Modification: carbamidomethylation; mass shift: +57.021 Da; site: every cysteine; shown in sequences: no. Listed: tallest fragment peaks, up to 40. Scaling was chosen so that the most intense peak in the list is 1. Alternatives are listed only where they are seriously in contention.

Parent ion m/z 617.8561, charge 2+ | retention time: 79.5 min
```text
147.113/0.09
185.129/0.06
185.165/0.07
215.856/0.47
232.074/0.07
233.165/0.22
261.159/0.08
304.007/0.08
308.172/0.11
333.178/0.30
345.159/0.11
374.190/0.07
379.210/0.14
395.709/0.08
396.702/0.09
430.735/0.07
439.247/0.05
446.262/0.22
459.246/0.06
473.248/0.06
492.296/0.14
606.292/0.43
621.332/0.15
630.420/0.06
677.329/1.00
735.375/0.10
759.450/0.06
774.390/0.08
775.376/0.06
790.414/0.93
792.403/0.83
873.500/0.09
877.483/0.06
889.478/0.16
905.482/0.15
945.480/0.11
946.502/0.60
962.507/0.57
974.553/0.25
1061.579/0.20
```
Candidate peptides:
  LFTNESLIGLK [probable]
Theoretical neutral mass: 1233.6969 Da; Explained intensity: 10%; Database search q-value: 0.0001; Source protein: Coatomer subunit delta (arcn1b, Q7ZU89); Residues: 336-346
Peak annotations:
y1 147.113
y6 630.420
y7 759.450
y8 873.500
y9 974.553
b2 261.159
a2 233.165
Looks chimeric with: VAHALENGLGVIACIGEK/3 at m/z 617.66, with b3 308.172, y3 333.178, b4 379.210, y4 446.262, b5 492.296, y5 606.292, b6 621.332, y6 677.329, b7 735.375, y7 790.414, b8 792.403, y8 889.478, b9 905.482, y9 946.502, b10 962.507, b11 1061.579

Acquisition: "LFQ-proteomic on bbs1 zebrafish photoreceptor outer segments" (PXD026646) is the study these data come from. The specimen is from Danio rerio. The digest was prepared with trypsin. MS/MS on Q Exactive HF, fragmentation by HCD.